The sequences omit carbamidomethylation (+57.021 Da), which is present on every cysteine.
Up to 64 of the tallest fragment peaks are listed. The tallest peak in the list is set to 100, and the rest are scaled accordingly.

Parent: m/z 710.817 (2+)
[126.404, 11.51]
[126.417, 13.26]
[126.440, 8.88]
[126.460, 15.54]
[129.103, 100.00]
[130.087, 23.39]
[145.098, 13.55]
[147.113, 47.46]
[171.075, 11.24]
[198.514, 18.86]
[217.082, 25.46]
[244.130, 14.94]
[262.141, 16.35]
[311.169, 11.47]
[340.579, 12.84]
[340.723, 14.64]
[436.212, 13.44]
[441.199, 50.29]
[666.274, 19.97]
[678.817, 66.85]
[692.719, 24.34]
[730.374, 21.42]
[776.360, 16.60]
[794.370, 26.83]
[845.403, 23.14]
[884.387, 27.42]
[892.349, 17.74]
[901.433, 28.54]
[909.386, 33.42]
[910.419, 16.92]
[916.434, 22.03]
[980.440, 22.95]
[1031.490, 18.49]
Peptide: (-17.03)-QLTDADKEQM(+15.99)DK (confident, 99%)
Modifications: cyclisation to pyroglutamate on the N-terminus and oxidation on M10
Formula: C57H93N15O25S
Calculated monoisotopic mass: 1419.6188 Da
Share of listed intensity explained: 66%
Backbone bonds with an ion: 7 of 11
Source protein: ABC transporter domain-containing protein (SMACR_09589, A0A8S8ZD37)
Peak labels: y(1) +K (147.11), y(2) +D (262.14), y(5) +EQM(+15.99) (666.27), y(6) +K (794.37), y(7) +D (909.39), y(8) +A (980.44), b(4) (441.20), b(8) (884.39), y(1)-H2O (129.10), y(1)-NH3 (130.09), y(2)-H2O (244.13), y(6)-CH4SO (730.37), y(6)-H2O (776.36), y(7)-CH4SO (845.40), y(8)-CH4SO (916.43), p-CH4SO++ (678.82)

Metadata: Sample species: Sordaria macrospora. Protein digestion was performed with trypsin.